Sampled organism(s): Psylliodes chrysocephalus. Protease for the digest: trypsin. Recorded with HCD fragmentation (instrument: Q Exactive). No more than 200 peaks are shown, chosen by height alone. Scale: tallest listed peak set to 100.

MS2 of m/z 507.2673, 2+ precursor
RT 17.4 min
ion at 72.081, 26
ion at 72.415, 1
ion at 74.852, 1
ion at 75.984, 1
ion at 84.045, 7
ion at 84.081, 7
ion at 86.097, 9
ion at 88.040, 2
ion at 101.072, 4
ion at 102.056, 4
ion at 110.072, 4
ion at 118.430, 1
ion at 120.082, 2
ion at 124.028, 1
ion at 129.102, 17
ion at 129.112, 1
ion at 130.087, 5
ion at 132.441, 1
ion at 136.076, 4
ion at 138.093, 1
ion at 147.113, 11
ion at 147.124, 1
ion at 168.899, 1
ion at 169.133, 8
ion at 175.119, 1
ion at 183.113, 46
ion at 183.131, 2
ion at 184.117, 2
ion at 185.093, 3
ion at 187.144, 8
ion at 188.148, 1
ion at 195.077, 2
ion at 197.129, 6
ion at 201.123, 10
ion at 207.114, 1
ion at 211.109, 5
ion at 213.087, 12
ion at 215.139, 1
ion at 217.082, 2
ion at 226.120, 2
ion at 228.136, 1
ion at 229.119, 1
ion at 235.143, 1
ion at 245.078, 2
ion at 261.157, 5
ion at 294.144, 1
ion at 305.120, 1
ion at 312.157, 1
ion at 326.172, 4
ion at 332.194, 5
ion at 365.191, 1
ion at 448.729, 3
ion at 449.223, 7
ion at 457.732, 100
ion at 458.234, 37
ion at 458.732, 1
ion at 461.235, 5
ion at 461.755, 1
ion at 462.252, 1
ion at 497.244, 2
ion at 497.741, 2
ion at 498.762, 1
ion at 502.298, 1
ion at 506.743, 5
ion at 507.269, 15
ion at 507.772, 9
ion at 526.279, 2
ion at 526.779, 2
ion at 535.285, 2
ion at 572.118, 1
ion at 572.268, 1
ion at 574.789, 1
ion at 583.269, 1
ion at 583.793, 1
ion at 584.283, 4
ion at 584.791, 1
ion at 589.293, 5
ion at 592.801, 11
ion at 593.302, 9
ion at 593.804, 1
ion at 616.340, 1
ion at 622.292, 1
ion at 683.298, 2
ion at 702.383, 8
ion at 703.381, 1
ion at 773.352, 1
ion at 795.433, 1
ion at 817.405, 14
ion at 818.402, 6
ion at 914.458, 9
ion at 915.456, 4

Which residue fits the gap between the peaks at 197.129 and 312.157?
Spacing 115.028 -> aspartate (D), residue mass 115.027.

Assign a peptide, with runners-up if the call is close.
VPDLQEGQK
Reliability: confident
Competing matches: none found

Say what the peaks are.
147.113 is y1; 332.194 is y3; 461.235 is y4; 589.293 is y5; 702.383 is y6; 817.405 is y7; 914.458 is y8; 457.732 is y8++; 197.129 is b2; 312.157 is b3; 129.102 is y1-H2O; 130.087 is y1-NH3; 572.268 is y5-NH3; 448.729 is y8-H2O++; 449.223 is y8-NH3++; 294.144 is b3-H2O; 535.285 is b5-H2O; 169.133 is a2; 507.269 is parent++; 185.093 is internal PD-CO; 201.123 is internal DL-CO; 213.087 is internal PD; 229.119 is internal DL; 326.172 is internal PDL; 583.269 is internal PDLQE; 72.081 is immonium V; 84.045 is immonium E-H2O; 84.081 is immonium K-NH3; 86.097 is immonium L/I; 88.040 is immonium D; 101.072 is immonium Q; 102.056 is immonium E; 458.234 is y8++ iso1; 458.732 is y8++ iso2; 507.772 is parent++ iso1; 703.381 is y6 iso1; 818.402 is y7 iso1; 915.456 is y8 iso1

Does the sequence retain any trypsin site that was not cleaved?
No site was missed.